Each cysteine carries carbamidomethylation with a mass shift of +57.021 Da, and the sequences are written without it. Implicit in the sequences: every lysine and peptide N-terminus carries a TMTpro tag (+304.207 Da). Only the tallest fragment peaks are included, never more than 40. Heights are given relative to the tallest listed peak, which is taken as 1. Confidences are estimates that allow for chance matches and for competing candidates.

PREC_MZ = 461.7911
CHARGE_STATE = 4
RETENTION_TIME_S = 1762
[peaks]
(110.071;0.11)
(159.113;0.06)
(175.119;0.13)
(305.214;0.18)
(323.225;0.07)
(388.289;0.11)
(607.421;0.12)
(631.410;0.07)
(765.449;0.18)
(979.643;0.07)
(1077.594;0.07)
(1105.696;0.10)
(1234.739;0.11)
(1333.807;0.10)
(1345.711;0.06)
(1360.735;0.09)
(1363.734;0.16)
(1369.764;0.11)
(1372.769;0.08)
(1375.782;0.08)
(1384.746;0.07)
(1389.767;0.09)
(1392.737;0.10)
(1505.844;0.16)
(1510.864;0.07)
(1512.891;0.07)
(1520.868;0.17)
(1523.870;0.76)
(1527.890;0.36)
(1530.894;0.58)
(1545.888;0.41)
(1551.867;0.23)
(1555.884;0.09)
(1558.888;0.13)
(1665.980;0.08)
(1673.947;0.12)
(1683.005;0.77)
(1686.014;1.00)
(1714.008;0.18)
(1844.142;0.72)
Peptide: LKEEEKR
Reliability: likely
Other possibilities: EKIEEKR (long shot)
The fragments do not clearly separate these candidates.
Measured neutral mass: 1843.135 Da
Annotation (best match): {"175.119": "y1", "305.214": "tag ion", "607.421": "y2", "979.643": "b3", "1844.142": "precursor"}

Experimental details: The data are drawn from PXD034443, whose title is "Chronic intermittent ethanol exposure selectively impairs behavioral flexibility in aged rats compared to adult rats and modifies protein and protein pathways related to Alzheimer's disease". Biological source: Rattus norvegicus. Digestion enzyme: trypsin. The measurements were made on Q Exactive HF.